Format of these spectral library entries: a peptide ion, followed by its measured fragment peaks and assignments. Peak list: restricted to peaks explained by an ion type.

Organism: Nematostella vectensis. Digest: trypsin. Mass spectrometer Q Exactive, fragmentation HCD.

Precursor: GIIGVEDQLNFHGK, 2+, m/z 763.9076
- {110.072, 284} <imm(H)>
- {120.081, 306} <imm(F)>
- {129.103, 771} <y1-H2O>
- {130.087, 268} <y1-NH3>
- {143.118, 665} <a2>
- {147.113, 460} <y1>
- {171.113, 774} <b2>
- {204.135, 346} <y2>
- {228.135, 277} <internal-LN>
- {270.182, 101} <internal-IGV>
- {284.196, 108} <b3>
- {313.224, 200} <a4>
- {341.190, 260} <y3>
- {341.220, 361} <b4>
- {412.293, 198} <a5>
- {440.287, 96} <b5>
- {488.262, 323} <y4>
- {602.309, 402} <y5>
- {622.311, 99} <y11^2>
- {678.855, 339} <y12^2>
- {715.385, 306} <y6>
- {843.445, 320} <y7>
- {958.477, 470} <y8>
- {1070.494, 94} <y9-NH3>
- {1087.523, 985} <y9>
- {1186.572, 259} <y10>
- {1226.580, 349} <y11-NH3>
- {1243.611, 1000} <y11>
- {1356.680, 158} <y12>
Confidence: 99%

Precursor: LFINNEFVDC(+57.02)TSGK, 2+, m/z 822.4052
- {120.081, 1000} <imm(F)>
- {129.103, 534} <y1-H2O>
- {130.087, 181} <y1-NH3>
- {133.044, 98} <imm(C(cam))>
- {147.113, 288} <y1>
- {233.166, 712} <a2>
- {261.161, 858} <b2>
- {291.169, 94} <y3>
- {375.167, 226} <y7-NH3^2>
- {552.246, 215} <y5>
- {667.268, 313} <y6>
- {766.346, 192} <y7>
- {913.412, 462} <y8>
- {1042.457, 92} <y9>
- {1156.502, 183} <y10>
- {1270.555, 339} <y11>
- {1383.622, 203} <y12>
Confidence: 90%

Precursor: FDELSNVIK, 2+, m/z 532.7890
- {84.045, 99} <imm(E-H2O)>
- {84.082, 177} <imm(K-NH3)>
- {86.097, 769} <imm(L/I)>
- {87.056, 34} <imm(N)>
- {88.040, 41} <imm(D)>
- {102.056, 91} <imm(E)>
- {120.081, 1000} <imm(F)>
- {129.103, 286} <y1-H2O>
- {130.087, 85} <y1-NH3>
- {147.113, 156} <y1>
- {173.129, 63} <internal-LS-CO>
- {201.124, 209} <internal-LS>
- {215.139, 92} <internal-EL-CO>
- {235.108, 160} <a2>
- {243.135, 44} <internal-EL>
- {245.078, 36} <internal-DE>
- {260.198, 43} <y2>
- {263.103, 155} <b2>
- {272.161, 580} <y5-NH3^2>
- {301.152, 93} <internal-SNV>
- {392.146, 52} <b3>
- {560.341, 106} <y5>
- {673.431, 69} <y6>
- {802.471, 117} <y7>
- {917.494, 117} <y8>
Confidence: 99%